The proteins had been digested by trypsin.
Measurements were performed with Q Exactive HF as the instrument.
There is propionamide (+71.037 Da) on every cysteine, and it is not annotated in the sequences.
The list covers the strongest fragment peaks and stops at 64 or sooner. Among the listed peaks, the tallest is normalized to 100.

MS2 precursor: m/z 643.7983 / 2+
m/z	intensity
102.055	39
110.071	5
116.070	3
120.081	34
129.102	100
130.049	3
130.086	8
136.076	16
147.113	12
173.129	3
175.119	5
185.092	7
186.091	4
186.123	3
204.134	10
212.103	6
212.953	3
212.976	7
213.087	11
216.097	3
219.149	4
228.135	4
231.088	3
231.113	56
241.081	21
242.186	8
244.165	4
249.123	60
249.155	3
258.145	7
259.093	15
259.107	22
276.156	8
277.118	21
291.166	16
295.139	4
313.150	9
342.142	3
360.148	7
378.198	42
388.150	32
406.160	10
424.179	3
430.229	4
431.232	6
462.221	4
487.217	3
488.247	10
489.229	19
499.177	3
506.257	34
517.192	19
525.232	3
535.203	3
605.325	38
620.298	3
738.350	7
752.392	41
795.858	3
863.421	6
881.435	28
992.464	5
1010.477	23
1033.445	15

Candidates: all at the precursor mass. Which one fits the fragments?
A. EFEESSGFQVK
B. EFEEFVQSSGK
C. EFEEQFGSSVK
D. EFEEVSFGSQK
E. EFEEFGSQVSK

B, sequence EFEEFVQSSGK.

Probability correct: 0.99
Ion assignments: y1-H2O = 129.102 | a2 = 249.123 | y4 = 378.198 | y7 = 752.392 | a1 = 102.055 | y6 = 605.325 | y5 = 506.257 | immonium F = 120.081 | b3-H2O = 388.150 | y8 = 881.435 | y9 = 1010.477 | b2-H2O = 259.107 | internal-EE-H2O = 241.081 | b2 = 277.118 | y5-NH3 = 489.229 | b4-H2O = 517.192 | y3 = 291.166 | internal-EE = 259.093 | y1 = 147.113 | y2 = 204.134 | y5-H2O = 488.247 | b3 = 406.160 | y1-NH3 = 130.086 | internal-QSSG = 360.148 | y8-H2O = 863.421 | y9-H2O = 992.464 | internal-VQ = 228.135 | internal-QS = 216.097 | b4 = 535.203 | y2-H2O = 186.123